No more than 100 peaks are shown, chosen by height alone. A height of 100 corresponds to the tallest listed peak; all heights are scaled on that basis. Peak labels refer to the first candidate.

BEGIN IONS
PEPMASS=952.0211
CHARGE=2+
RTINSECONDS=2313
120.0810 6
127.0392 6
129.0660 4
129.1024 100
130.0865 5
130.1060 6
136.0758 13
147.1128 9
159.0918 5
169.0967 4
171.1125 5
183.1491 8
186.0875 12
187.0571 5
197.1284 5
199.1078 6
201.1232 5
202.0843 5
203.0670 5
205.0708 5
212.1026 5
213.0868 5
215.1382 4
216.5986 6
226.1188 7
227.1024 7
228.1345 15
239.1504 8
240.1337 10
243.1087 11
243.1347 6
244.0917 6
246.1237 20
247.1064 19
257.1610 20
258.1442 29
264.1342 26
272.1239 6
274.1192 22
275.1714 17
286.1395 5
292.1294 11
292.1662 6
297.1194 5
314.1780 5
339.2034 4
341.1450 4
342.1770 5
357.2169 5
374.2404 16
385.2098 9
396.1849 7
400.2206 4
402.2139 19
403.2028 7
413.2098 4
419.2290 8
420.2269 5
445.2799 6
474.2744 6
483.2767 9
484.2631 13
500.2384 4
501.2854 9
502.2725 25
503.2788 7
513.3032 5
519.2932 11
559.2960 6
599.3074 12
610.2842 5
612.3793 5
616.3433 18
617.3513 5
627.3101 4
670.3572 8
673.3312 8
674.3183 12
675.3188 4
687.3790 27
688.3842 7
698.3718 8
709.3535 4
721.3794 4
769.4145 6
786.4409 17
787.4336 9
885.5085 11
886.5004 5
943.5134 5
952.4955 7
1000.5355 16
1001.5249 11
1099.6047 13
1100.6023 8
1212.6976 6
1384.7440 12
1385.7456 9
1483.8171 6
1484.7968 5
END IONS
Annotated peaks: y1-H2O (129.1024); y2-NH3 (258.1442); y7 (687.3790); a2 (264.1342); b4-NH3 (502.2725); b2-H2O (274.1192); y2-H2O (257.1610); b3-H2O (402.2139); y6 (616.3433); y2 (275.1714); y8 (786.4409); y3 (374.2404); y10 (1000.5355); internal-VQ (228.1345); y11 (1099.6047); immonium Y (136.0758); internal-AN (186.0875); y6-NH3 (599.3074); b6-NH3 (674.3183); y14 (1384.7440); b2 (292.1294); y9 (885.5085); b4 (519.2932); internal-ANG (243.1087); b4-H2O (501.2854); internal-VGDI (385.2098); y1 (147.1128); y14+i (1385.7456); y11+i (1100.6023); b6-H2O (673.3312); y7-NH3 (670.3572); b3-NH3 (403.2028); y7+i (688.3842); b4-NH3+i (503.2788); y4 (445.2799); internal-YK (292.1662); y1-H2O+i (130.1060); b10^2 (559.2960); internal-VGD (272.1239); y8-NH3 (769.4145); y12 (1212.6976); y15 (1483.8171); internal-VANG (342.1770); y3-NH3 (357.2169); y6+i (617.3513); y1-NH3 (130.0865); b3 (420.2269); internal-GDI (286.1395); p-NH3^2 (943.5134); internal-VA (171.1125); internal-KVGD (400.2206); b14-NH3^2 (721.3794); internal-GA (129.0660); b6-NH3+i (675.3188)
Interpretation: QYKVGDIVDVVANGAVQK (secure)
Modified residues: none
Chemical formula: C84H139N23O27
Error: +3.5 ppm
Backbone bonds with an ion: 14 of 17
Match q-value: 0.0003
Precursor neutral mass: 1902.028 Da

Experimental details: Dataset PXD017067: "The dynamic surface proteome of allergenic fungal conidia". Recorded for this sample: organism: Alternaria alternata; material: resting conidia. Digestion: trypsin. Run on Q Exactive.